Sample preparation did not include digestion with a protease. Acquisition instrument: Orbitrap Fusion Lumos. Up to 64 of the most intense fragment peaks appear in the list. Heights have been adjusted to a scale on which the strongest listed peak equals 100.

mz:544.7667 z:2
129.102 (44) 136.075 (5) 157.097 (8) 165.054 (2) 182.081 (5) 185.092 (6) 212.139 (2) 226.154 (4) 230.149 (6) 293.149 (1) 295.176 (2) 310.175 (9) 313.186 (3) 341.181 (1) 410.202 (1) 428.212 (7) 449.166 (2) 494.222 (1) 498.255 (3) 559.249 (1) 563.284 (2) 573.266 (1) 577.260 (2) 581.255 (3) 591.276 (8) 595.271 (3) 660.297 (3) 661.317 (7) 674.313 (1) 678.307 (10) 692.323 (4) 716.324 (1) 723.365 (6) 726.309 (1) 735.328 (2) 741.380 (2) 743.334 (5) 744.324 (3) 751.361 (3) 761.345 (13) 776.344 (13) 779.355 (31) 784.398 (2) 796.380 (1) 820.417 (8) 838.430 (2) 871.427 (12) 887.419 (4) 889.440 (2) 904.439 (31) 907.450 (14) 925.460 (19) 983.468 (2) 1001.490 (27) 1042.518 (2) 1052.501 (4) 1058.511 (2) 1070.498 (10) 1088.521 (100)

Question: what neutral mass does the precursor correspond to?
First m/z − 1.00728, then × 2: 1087.519 Da.

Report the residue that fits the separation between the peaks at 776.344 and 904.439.
Between the peaks lies a gap of 128.095, matching lysine (K), for which the residue mass is 128.095.

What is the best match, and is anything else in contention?
SPKDYSTKY 0.99

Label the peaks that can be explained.
1088.521: precursor
904.439: y7
779.355: b7
1001.490: y8
907.450: b8
761.345: b7-H2O
776.344: y6
678.307: b6
310.175: y2
157.097: a2
591.276: b5
428.212: b4
661.317: y5
185.092: b2
230.149: int(TK)
182.081: y1
136.075: immonium Y
887.419: y7-NH3
226.154: int(PK)
692.323: int(PKDYST)
313.186: b3
498.255: y4
751.361: a7
660.297: b6-H2O
889.440: b8-H2O
563.284: a5
295.176: b3-H2O
212.139: int(TK-H2O)
293.149: y2-NH3
573.266: b5-H2O
410.202: b4-H2O
494.222: int(KDYS)
341.181: int(PKD)

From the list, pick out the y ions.
y1, y2, y4, y5, y6, y7 and y8.

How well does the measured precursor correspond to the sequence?
The deviation from the calculated m/z of 544.7666 is +0.2 ppm.

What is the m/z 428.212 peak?
The peak at m/z 428.212 is b4: the first 4 residues (SPKD), charge 1+.

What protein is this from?
Thioredoxin-like protein 4A (TXNL4A, P83876, Homo sapiens), residues 132 to 140.